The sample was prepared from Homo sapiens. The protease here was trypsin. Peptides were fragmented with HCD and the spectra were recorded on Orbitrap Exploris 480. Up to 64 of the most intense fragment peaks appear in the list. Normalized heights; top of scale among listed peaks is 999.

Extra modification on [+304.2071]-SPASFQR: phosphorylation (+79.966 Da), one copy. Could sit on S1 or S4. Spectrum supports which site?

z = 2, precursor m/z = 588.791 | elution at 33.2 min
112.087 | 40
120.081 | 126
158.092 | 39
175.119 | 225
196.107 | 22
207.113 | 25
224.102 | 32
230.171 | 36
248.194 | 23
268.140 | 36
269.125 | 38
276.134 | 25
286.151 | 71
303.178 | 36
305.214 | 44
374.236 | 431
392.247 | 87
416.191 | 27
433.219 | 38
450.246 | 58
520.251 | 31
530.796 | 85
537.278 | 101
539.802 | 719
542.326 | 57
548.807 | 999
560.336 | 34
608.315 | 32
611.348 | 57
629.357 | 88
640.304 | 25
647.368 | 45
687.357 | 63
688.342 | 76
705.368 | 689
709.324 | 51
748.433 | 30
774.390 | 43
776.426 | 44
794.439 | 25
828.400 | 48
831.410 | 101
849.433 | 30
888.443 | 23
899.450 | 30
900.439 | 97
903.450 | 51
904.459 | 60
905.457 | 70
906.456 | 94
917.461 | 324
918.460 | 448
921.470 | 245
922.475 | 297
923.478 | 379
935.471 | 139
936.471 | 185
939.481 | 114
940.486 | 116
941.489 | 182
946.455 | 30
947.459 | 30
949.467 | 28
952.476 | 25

[+304.2071]-S[+79.9663]PASFQR, with S1 as the site. y4 at 537.278, y5 at 608.315 and y6 at 705.368 can be explained by S1 but not by S4.

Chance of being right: 99%
Interpreted peaks:
m/z 112.087: immonium R-17
m/z 120.081: immonium F
m/z 158.092: y1-17
m/z 175.119: y1
m/z 286.151: y2-17
m/z 303.178: y2
m/z 305.214: whole tag
m/z 433.219: y3-17
m/z 450.246: y3
m/z 520.251: y4-17
m/z 537.278: y4
m/z 539.802: precursor-98^2+
m/z 542.326: b3-98
m/z 608.315: y5
m/z 629.357: b4-98
m/z 640.304: b3
m/z 687.357: y6-18
m/z 688.342: y6-17
m/z 705.368: y6
m/z 709.324: b4-18
m/z 776.426: b5-98